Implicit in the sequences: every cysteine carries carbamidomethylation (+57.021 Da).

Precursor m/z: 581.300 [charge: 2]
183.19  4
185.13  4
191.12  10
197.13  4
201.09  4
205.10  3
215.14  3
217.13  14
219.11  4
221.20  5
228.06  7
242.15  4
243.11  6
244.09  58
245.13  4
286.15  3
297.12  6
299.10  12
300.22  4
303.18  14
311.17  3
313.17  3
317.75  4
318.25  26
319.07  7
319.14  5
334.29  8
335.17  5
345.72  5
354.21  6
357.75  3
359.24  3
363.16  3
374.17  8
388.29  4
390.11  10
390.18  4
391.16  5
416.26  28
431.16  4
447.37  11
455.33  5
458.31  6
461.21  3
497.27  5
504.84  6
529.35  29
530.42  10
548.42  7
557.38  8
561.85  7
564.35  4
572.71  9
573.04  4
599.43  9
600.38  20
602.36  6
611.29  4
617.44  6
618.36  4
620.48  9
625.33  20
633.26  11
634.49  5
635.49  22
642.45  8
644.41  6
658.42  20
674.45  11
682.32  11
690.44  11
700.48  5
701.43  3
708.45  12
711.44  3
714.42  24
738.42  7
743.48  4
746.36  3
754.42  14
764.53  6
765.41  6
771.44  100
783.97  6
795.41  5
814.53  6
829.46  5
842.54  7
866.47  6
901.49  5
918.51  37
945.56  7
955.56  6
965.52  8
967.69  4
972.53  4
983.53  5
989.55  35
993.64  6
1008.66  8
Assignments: y2 +QR 303.18, y3 +L 416.26, y4 +L 529.35, y5 +A 600.38, y6 +N 714.42, y7 +G 771.44, y8 +F 918.51, y9 +A 989.55, b2 +(carb)-EA 244.09, b3 +F 391.16, b6 +GNA 633.26, y2-NH3 286.15, y7-NH3 754.42, y8-NH3 901.49, y9-NH3 972.53, a3 363.16, int. AL 185.13, int. AF-CO 191.12, int. FG 205.10, int. AF 219.11, int. LQ 242.15, int. GNA 243.11, int. FGN 319.14, int. AFGN 390.18
Candidate sequences:
  (carb)-EAFGNALLQR 90%
Modifications: carbamylation on the N-terminus; Molecular formula: C50H80N16O16; Cleavages seen: 8 of 9; Neutral mass: 1160.585 Da

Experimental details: The sample derives from Homo sapiens. Digestion was done with trypsin. Fragmented by HCD.